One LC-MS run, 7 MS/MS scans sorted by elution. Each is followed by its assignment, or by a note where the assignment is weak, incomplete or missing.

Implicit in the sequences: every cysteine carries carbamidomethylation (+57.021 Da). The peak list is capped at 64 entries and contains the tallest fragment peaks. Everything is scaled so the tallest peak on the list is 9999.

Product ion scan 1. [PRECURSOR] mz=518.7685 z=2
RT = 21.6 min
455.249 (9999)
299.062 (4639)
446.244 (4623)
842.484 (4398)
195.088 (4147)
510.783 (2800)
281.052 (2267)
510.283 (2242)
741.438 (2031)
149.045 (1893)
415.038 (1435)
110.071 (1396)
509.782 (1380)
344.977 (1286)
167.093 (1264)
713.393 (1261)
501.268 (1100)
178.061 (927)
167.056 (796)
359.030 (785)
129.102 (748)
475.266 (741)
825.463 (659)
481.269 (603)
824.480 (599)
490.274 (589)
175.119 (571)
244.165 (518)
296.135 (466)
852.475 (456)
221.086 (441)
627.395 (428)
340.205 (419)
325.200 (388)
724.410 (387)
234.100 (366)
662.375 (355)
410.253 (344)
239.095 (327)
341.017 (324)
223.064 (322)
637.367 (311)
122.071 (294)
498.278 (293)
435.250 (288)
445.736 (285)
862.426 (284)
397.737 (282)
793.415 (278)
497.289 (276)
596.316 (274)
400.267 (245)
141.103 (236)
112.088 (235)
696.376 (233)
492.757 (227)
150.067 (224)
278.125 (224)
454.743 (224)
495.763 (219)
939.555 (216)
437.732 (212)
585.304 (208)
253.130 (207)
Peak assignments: nothing assigned
Call: no reliable match

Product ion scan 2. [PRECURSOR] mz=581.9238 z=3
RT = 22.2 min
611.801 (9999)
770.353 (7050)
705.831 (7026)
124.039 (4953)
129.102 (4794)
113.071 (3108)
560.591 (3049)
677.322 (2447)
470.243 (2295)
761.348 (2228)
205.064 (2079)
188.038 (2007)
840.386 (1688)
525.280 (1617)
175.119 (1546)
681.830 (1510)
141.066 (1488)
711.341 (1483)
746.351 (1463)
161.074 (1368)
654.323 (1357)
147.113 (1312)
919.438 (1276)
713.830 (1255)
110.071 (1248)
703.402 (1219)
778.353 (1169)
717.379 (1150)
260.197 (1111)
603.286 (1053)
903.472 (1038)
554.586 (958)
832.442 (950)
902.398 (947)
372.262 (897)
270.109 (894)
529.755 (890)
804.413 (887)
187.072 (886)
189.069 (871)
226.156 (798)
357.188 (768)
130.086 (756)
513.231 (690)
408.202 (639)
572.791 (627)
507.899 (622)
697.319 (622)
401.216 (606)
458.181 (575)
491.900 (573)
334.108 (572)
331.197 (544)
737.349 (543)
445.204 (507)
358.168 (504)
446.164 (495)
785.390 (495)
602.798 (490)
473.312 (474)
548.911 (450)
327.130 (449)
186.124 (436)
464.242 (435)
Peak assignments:
m/z 175.12: y1 +R
m/z 401.22: y3 +PE
m/z 470.24: y8(2+)
m/z 611.80: y11(2+) +GPE
m/z 677.32: y12(2+) +M
m/z 705.83: y13(2+) +G
m/z 770.35: y14(2+) +E
m/z 205.06: b2 +GM[Oxidation]
m/z 334.11: b3 +E
m/z 785.39: y7-NH3
m/z 602.80: y11-H2O(2+)
m/z 603.29: y11-NH3(2+)
m/z 697.32: y13-NH3(2+)
m/z 761.35: y14-H2O(2+)
m/z 141.07: b2-CH4SO
m/z 270.11: b3-CH4SO
m/z 327.13: b4-CH4SO
m/z 560.59: parent-CH4SO(3+)
m/z 161.07: internal GM-CO
m/z 187.07: internal EG
m/z 189.07: internal GM
m/z 110.07: immonium H
Call: GM[Oxidation]EGMGPEHSSARPER [90%]
Calculated mass: 1742.7465 Da
Mass error: +1.8 ppm
Intensity explained: 50%
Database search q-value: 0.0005
Residues the ladder does not order: G1-M2, G6-E8, H9-R13, P14-E15

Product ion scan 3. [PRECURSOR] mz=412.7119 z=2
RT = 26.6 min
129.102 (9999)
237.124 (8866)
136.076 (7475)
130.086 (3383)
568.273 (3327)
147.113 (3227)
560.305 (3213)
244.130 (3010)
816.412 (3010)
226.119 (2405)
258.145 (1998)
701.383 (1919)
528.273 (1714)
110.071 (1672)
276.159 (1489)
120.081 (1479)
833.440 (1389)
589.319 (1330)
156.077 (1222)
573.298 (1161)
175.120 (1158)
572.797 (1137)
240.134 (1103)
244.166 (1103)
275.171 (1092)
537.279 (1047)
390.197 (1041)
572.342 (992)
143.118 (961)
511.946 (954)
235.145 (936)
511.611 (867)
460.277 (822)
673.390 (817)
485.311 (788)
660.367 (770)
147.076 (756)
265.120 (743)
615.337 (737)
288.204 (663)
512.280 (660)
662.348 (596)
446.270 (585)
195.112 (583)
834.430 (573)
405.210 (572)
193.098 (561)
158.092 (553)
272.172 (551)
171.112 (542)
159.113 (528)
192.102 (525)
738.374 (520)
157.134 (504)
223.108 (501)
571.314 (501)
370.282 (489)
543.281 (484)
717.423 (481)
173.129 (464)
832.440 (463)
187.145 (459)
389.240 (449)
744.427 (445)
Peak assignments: nothing assigned
Call: no confident match

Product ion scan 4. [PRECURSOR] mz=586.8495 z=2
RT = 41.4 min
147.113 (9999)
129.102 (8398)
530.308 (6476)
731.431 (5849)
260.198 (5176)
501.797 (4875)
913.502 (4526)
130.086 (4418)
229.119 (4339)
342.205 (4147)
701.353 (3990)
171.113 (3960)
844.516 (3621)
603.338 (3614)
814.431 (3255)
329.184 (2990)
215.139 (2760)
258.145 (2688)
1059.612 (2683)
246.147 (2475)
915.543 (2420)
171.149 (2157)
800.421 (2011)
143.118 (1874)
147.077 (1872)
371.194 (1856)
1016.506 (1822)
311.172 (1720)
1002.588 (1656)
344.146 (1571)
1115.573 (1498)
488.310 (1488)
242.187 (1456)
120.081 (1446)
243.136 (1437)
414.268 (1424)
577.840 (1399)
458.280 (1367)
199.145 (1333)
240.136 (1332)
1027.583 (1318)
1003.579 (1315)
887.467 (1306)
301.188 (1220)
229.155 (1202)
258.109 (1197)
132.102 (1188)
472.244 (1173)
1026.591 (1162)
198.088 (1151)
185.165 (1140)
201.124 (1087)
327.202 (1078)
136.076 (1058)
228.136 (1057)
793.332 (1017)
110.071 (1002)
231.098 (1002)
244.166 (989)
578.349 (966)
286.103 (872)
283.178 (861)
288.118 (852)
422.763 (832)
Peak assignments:
m/z 147.11: y1 +K
m/z 260.20: y2 +L
m/z 488.31: y4 +EV
m/z 603.34: y5 +D
m/z 731.43: y6 +K
m/z 844.52: y7 +L
m/z 422.76: y7(2+)
m/z 458.28: y8(2+) +A
m/z 1002.59: y9 +S
m/z 501.80: y9(2+)
m/z 1059.61: y10 +G
m/z 530.31: y10(2+)
m/z 171.11: b2 +LG
m/z 258.15: b3 +S
m/z 329.18: b4 +A
m/z 814.43: b8
m/z 913.50: b9 +V
m/z 1026.59: b10 +L
m/z 129.10: y1-H2O
m/z 130.09: y1-NH3
m/z 242.19: y2-H2O
m/z 240.14: b3-H2O
m/z 311.17: b4-H2O
m/z 143.12: a2
m/z 301.19: a4
m/z 577.84: parent-H2O(2+)
m/z 201.12: internal EV-CO
m/z 229.12: internal EV
m/z 342.21: internal EVL
m/z 344.15: internal DEV
m/z 472.24: internal KDEV
Call: LGSALKDEVLK [99%]
Calculated mass: 1171.6812 Da
Mass error: +2.7 ppm
Intensity explained: 67%
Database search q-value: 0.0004
Source protein: Small ribosomal subunit protein uS5 (rps2, Q6NWC3)
Residues the ladder does not order: none

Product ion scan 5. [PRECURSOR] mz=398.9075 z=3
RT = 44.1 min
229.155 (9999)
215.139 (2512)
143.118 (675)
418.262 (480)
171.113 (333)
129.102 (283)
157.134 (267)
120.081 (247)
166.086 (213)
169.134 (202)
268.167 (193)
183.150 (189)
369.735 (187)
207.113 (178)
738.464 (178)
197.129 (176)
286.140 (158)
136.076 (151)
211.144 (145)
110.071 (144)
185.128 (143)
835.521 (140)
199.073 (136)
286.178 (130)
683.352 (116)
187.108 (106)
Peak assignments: nothing assigned
Call: no confident match

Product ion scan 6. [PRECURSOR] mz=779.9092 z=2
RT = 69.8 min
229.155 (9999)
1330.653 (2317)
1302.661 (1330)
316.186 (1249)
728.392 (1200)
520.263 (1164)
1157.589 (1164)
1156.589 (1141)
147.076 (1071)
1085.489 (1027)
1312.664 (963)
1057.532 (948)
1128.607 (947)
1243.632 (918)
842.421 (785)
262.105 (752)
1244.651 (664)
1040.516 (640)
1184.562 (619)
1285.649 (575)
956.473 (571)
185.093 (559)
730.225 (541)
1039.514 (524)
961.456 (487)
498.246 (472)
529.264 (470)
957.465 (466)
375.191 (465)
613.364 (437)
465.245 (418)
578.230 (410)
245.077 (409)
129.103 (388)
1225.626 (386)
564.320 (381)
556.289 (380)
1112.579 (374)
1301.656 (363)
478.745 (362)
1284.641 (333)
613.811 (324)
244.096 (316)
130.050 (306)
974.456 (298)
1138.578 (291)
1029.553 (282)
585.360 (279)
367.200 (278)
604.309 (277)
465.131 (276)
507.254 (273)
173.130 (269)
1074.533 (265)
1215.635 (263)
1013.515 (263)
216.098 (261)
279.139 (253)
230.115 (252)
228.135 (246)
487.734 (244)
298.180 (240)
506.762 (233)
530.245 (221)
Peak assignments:
m/z 229.16: y2 +PL
m/z 316.19: y3 +S
m/z 613.36: b5
m/z 728.39: b6 +D
m/z 842.42: b7 +N
m/z 956.47: b8 +N
m/z 478.75: b8(2+)
m/z 1057.53: b9 +T
m/z 529.26: b9(2+)
m/z 1156.59: b10 +V
m/z 1243.63: b11 +S
m/z 1330.65: b12 +S
m/z 298.18: y3-H2O
m/z 1039.51: b9-H2O
m/z 1040.52: b9-NH3
m/z 520.26: b9-H2O(2+)
m/z 1138.58: b10-H2O
m/z 1225.63: b11-H2O
m/z 613.81: b11-NH3(2+)
m/z 1312.66: b12-H2O
m/z 1215.64: a11
m/z 1302.66: a12
m/z 185.09: internal SP
m/z 216.10: internal NT
m/z 1157.59: b10+i
Call: LRETIDNNTVSSPL [99%]
Calculated mass: 1557.7999 Da
Mass error: +2.6 ppm
Intensity explained: 64%
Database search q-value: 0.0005
Residues the ladder does not order: L1-I5, P13-L14

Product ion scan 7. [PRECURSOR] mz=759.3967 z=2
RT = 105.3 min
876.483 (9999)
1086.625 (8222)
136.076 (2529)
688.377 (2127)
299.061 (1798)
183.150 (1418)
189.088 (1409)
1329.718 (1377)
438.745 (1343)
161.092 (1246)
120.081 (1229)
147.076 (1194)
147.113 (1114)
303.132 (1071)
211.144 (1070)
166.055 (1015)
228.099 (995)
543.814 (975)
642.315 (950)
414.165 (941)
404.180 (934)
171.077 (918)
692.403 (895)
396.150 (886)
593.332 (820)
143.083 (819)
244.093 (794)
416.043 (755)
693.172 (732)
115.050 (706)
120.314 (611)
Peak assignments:
m/z 147.11: y1 +K
m/z 593.33: y5
m/z 692.40: y6 +V
m/z 876.48: y8 +PS
m/z 438.75: y8(2+)
m/z 1086.63: y10 +PL
m/z 543.81: y10(2+)
m/z 1329.72: y13 +GGE
m/z 189.09: b2 +ST
m/z 303.13: b4 +GG
m/z 642.32: b7 +EPL
m/z 171.08: b2-H2O
m/z 228.10: b3-H2O
m/z 414.17: b5-H2O
m/z 161.09: a2
m/z 115.05: internal GG
m/z 183.15: internal PL-CO
m/z 211.14: internal PL
m/z 244.09: internal GGE
m/z 120.08: immonium F
Call: STGGEPLPSVGEFIK [99%]
Calculated mass: 1516.7773 Da
Mass error: +1.0 ppm
Intensity explained: 74%
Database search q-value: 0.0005
Source protein: Peroxisomal N(1)-acetyl-spermine/spermidine oxidase (paox, B8JJQ4)
Residues the ladder does not order: S1-T2, P6-L7, P8-S9, G11-I14

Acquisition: Species: Danio rerio. Zebrafish carrying CRISPR knockout alleles of naa80, the actin N-terminal acetyltransferase, were used to test whether Naa80 acetylates actins in vivo. Skeletal muscle, heart and gut from wild-type, heterozygous and homozygous (two allele) adult fish were analysed by shotgun proteomics to read actin N-terminal acetylation status. Sample conditions: material: gut; genotype: wild type. The sample was digested using trypsin. The spectra come from Orbitrap Exploris 480, and fragmentation was by HCD.